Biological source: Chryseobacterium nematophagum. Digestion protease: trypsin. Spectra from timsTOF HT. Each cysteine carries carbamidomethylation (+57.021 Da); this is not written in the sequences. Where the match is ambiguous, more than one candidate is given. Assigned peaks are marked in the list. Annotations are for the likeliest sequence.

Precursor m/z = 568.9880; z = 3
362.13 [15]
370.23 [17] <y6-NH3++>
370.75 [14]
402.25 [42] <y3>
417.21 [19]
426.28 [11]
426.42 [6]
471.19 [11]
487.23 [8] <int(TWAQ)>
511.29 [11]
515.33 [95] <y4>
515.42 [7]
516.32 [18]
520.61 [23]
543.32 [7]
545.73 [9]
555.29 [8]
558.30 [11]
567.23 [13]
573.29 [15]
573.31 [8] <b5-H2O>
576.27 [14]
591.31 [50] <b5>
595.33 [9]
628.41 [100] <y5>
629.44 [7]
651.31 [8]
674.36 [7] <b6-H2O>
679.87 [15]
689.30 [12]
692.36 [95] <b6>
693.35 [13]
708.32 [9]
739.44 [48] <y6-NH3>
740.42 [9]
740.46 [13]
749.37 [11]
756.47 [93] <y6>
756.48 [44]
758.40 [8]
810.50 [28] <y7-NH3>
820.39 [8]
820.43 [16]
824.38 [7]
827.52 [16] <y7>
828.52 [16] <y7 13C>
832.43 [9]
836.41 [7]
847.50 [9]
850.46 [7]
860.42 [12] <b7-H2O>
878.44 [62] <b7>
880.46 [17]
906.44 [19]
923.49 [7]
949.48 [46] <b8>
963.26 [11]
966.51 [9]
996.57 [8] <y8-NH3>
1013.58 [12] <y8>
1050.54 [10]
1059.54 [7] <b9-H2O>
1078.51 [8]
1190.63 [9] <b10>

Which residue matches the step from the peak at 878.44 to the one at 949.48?
The gap amounts to 71.04; the matching residue is alanine (A) at residue mass 71.04.

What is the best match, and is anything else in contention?
KAIYDTWAQIINIR
Confidence: high, 99%

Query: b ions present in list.
b5, b6, b7, b8 and b10.